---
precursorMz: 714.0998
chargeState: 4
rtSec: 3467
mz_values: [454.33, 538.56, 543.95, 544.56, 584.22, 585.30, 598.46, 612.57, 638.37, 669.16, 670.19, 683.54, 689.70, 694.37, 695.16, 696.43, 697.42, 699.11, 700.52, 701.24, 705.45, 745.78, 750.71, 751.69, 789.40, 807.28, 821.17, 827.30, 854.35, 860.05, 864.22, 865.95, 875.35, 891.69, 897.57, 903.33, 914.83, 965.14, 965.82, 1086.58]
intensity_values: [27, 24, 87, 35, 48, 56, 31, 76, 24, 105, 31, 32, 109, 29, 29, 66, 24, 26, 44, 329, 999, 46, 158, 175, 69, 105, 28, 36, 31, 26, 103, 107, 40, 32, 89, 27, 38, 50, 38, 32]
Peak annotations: 638.37 = y5; 1086.58 = y9; 543.95 = y9^2+; 864.22 = y14^2+; 965.14 = y16^2+ +TT; 689.70 = y17^3+ +H; 751.69 = y18^3+ +W; 585.30 = b5-NH3; 669.16 = y11^2+ or b11-H2O^2+; 750.71 = y12^2+ or b12-H2O^2+; 807.28 = y13^2+ or b13-H2O^2+
Putative peptide: QMDNLWHTTNIYLHPTIHQYAEK
Certainty: very strong
Mods: none; Monoisotopic mass: 2852.3704 Da; Mass error: -0.1 ppm; Bond coverage: 6 of 22; Neutral mass: 2852.370 Da; Order taken from the database: Q1-L5, N10-H14, P15-H18, Q19-K23

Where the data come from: In terms of species, the sample is from Magallana gigas. Experimental condition: material: gill mitochondria. The digestion used trypsin. Peptide fragmentation: CID. The fragment scans are low resolution (about ±0.5 m/z).